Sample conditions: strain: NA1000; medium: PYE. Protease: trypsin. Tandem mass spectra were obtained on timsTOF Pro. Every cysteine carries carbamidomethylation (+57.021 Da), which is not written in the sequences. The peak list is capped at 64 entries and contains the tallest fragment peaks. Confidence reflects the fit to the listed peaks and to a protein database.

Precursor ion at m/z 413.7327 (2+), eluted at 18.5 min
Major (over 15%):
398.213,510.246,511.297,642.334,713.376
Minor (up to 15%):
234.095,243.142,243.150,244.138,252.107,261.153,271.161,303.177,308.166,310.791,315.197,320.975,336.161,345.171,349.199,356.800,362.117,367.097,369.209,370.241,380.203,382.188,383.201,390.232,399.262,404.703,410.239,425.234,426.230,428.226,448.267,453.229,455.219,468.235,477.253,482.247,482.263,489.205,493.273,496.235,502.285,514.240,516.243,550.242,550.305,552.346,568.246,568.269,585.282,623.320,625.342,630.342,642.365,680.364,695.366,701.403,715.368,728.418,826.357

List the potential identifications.
IAMLHGGK - 99%

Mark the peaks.
243.142 is y3-H2O, 252.107 is internal HGG, 261.153 is y3, 380.203 is y4-H2O, 382.188 is internal MLH, 398.213 is y4, 453.229 is internal AMLH, 511.297 is y5, 642.334 is y6, 680.364 is b7, 713.376 is y7

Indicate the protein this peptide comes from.
Organic solvent resistance transport system ATP-binding protein (CCNA_03810, A0A0H3CG33), residues 215 to 222.